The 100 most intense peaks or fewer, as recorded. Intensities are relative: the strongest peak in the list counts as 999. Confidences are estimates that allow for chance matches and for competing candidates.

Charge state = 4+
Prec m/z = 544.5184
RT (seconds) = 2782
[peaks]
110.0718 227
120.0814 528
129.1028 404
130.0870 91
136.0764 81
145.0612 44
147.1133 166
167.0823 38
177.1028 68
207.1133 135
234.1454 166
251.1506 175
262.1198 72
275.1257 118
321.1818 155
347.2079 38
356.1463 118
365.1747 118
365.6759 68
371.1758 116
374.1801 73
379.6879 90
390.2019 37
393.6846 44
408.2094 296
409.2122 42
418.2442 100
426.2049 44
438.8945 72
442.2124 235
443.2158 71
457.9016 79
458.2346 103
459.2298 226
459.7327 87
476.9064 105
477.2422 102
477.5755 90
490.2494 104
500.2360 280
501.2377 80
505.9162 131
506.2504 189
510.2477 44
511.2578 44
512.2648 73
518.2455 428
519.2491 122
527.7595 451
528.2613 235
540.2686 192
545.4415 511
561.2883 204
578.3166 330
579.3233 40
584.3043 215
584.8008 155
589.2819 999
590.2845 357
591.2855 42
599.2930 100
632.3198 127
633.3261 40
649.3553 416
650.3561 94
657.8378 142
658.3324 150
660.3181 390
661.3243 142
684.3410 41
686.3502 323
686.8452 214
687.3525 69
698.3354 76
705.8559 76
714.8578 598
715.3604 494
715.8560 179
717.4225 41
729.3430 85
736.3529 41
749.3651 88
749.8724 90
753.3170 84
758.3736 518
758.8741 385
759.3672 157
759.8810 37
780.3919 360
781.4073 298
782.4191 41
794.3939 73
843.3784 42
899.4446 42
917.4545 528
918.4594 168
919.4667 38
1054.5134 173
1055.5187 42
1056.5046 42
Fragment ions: 147.1133 y1 +K, 234.1454 y2 +S, 321.1818 y3 +S, 408.2094 y4 +S, 578.3166 y6 +GL, 649.3553 y7 +A, 780.3919 y8 +M, 917.4545 y9 +H, 459.2298 y9++, 1054.5134 y10 +H, 527.7595 y10++, 584.3043 y11++ +L, 657.8378 y12++ +F, 438.8945 y12+++, 686.3502 y13++ +G, 457.9016 y13+++, 714.8578 y14++ +G, 476.9064 y14+++, 758.3736 y15++ +S, 505.9162 y15+++, 371.1758 b3 +[Gln->pyro-Glu]-QMK, 518.2455 b4 +F, 589.2819 b5 +A, 660.3181 b6 +A, 374.1801 b7++ +S, 698.3354 b13++, 129.1028 y1-H2O, 130.0870 y1-NH3, 390.2019 y4-H2O, 561.2883 y6-NH3, 632.3198 y7-NH3, 899.4446 y9-H2O, 705.8559 y14-H2O++, 749.3651 y15-H2O++, 500.2360 b4-H2O, 729.3430 b7-H2O, 365.1747 b7-H2O++, 393.6846 b8-H2O++, 843.3784 b9-H2O, 490.2494 a4, 540.2686 prec-NH3++++, 145.0612 int. SG, 251.1506 int. LH, 262.1198 int. GGF, 275.1257 int. HH, 347.2079 int. KFA, 418.2442 int. KFAA, 519.2491 int. LHHM, 110.0718 immonium H, 120.0814 immonium F, 365.6759 b7-H2O++ isotope, 409.2122 y4 isotope, 458.2346 y13+++ isotope, 459.7327 y9++ isotope, 477.2422 y14+++ isotope, 477.5755 y14+++ 2nd isotope, 501.2377 b4-H2O isotope, 506.2504 y15+++ isotope, 528.2613 y10++ isotope, 579.3233 y6 isotope, 584.8008 y11++ isotope, 590.2845 b5 isotope, 591.2855 b5 2nd isotope, 633.3261 y7-NH3 isotope, 650.3561 y7 isotope, 661.3243 b6 isotope, 715.3604 y14++ isotope, 715.8560 y14++ 2nd isotope, 749.8724 y15-H2O++ isotope, 758.8741 y15++ isotope, 918.4594 y9 isotope, 919.4667 y9 2nd isotope, 1055.5187 y10 isotope
Call: [Gln->pyro-Glu]-QMKFAASGGFLHHMAGLSSSK (99%)
Modifications: cyclisation to pyroglutamate on the N-terminus
Chemical formula: C96H147N27O27S2
Calculated monoisotopic mass: 2174.0401 Da
Error: +2.0 ppm
Intensity explained: 83%
Protein match: Polymerase delta-interacting protein 3 (POLDIP3, Q9BY77)
Protein positions: 198-218
Organism: Homo sapiens
Order not shown by the fragments: Q1-K3, G16-L17

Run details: Derived from Homo sapiens. The proteins had been digested by trypsin. The method of fragmentation was HCD.